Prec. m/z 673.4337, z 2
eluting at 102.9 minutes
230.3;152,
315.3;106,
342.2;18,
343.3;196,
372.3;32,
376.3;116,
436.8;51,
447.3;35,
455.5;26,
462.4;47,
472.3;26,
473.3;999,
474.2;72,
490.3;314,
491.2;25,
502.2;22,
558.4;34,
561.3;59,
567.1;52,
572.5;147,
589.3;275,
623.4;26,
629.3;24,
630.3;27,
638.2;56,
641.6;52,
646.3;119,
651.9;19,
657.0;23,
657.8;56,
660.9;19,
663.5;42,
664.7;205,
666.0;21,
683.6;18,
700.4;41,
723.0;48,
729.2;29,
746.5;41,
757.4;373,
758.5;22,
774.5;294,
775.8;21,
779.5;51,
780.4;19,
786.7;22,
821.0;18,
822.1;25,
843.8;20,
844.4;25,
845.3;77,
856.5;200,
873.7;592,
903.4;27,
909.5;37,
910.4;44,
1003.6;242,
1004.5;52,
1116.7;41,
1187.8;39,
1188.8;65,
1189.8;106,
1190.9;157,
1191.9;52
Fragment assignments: [(376.3, "y1"), (473.3, "y2"), (572.5, "y3"), (700.4, "y4"), (757.4, "y5"), (856.5, "y6"), (1003.6, "y7"), (343.3, "b1"), (490.3, "b2"), (589.3, "b3"), (646.3, "b4"), (774.5, "b5"), (873.7, "b6"), (472.3, "b2-H2O"), (315.3, "a1"), (462.4, "a2"), (561.3, "a3"), (664.7, "prec-H2O++"), (474.2, "y2 isotope"), (491.2, "b2 isotope"), (758.5, "y5 isotope"), (1004.5, "y7 isotope")]
Peptide call: [TMT6plex]-LFVGQVPK[TMT6plex], probability 0.99
Mods: a TMT 6/10/11-plex tag on the N-terminus and a TMT 6/10/11-plex tag on K8
Molecular formula: C59[13C]8H110N12[15N]2O14
Calculated mass: 1344.8535 Da
Mass error: -0.5 ppm
Matched intensity: 72%
From protein: RNA-binding protein BRN1 (PAPYR_1690, A0ABQ8UYZ0)
Taxon: Paratrimastix pyriformis
Observed mass: 1344.853 Da
Order not shown by the fragments: none

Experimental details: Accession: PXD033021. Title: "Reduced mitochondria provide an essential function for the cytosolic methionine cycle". Source organism: Paratrimastix pyriformis. Differential centrifugation fractions (9 pellets plus cytosol); SP3 trypsin digestion; TMT10plex labelling; pooled and high-pH reversed-phase fractionated into 8 fractions; nanoLC on 50 cm EASY-Spray column, Orbitrap Fusion SPS-MS3. Sample conditions: material: cells; tmt channels: differential centrifugation subcellular fractions (LOPIT). Proteolytic enzyme: trypsin. Instrument and fragmentation method: Orbitrap Fusion, CID. Expect fragment mass errors of up to 0.5 m/z.